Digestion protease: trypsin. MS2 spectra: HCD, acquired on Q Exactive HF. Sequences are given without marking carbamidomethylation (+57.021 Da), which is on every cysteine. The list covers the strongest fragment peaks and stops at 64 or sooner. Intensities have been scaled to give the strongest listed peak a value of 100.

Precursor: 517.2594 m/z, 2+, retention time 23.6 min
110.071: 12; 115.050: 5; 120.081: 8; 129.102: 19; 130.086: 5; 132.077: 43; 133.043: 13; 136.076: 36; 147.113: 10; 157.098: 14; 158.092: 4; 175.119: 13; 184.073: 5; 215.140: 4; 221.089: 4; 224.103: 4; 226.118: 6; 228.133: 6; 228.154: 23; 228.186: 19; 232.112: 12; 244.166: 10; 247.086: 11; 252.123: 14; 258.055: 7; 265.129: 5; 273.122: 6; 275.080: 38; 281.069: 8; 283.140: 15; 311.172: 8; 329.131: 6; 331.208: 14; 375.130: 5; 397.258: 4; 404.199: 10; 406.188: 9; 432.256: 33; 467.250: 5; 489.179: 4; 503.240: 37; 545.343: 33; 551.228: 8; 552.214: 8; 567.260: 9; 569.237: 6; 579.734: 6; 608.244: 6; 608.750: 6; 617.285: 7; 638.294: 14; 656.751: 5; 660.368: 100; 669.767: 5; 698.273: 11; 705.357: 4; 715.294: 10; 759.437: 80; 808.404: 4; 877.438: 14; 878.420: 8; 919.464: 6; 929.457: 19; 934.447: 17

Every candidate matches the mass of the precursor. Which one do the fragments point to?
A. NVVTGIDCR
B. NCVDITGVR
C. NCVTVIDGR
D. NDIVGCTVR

Chosen: B (NCVDITGVR). How many b and y ions does each candidate match? 2 for A, 9 for B, 5 for C and 2 for D.

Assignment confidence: very high, 99%
Interpreted peaks: 133.043 [C(cam) immonium]; 158.092 [y1-NH3]; 175.119 [y1]; 247.086 [a2]; 258.055 [b2-NH3]; 275.080 [b2]; 331.208 [y3]; 375.130 [int(CVD)]; 432.256 [y4]; 489.179 [b4]; 545.343 [y5]; 660.368 [y6]; 759.437 [y7]; 919.464 [y8]